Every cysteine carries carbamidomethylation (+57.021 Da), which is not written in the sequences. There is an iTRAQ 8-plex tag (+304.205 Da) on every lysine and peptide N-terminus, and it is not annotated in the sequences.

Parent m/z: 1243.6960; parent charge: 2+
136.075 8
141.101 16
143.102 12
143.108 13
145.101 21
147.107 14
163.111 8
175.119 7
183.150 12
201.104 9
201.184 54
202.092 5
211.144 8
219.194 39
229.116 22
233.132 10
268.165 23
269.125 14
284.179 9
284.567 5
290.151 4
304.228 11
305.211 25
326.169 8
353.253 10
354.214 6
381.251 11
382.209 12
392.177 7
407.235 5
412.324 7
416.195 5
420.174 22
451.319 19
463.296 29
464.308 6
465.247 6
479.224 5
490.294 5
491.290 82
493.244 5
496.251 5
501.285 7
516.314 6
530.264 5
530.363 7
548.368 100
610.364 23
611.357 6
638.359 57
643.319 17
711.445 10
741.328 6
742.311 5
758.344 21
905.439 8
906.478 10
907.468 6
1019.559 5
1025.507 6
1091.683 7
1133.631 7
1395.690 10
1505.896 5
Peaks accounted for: {"y2": 548.368, "b1": 491.290, "b2": 638.359, "a1": 463.296, "tag ion": 305.211, "PLG internal": 268.165, "a2": 610.364, "y1": 451.319, "PGNLNF internal": 643.319, "PGN internal": 269.125, "PGNL internal": 382.209, "PLGL internal": 381.251, "y3": 711.445, "b9": 1395.690, "b5": 906.478, "immonium Y": 136.075, "DPL internal": 326.169, "y7": 1091.683, "y2-H2O": 530.363, "PGNLN internal": 496.251, "b6": 1019.559, "FPGN internal": 416.195}
Ranking:
1. WFPGNLNFDPLGLYPK, 99%
Mods: only the fixed ones
Elemental formula: C107[13C]14H176N26[15N]2O28
Calculated monoisotopic mass: 2485.3619 Da
Precursor mass error: +6.2 ppm
Share of listed intensity explained: 52%
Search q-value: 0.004
Protein: Protein fucoxanthin chlorophyll a/c protein (Lhcr10, B7GCV9)
Protein positions: 167-182
Neutral mass: 2485.377 Da
Order not shown by the fragments: P3-N5, N7-D9, P10-L13

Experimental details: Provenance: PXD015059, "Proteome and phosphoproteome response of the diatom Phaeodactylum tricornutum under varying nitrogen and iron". The sample analysed here came from Phaeodactylum tricornutum. Conditions of this sample: material: cells. The digest was prepared with trypsin. The experiment used LTQ Orbitrap Velos as its mass spectrometer.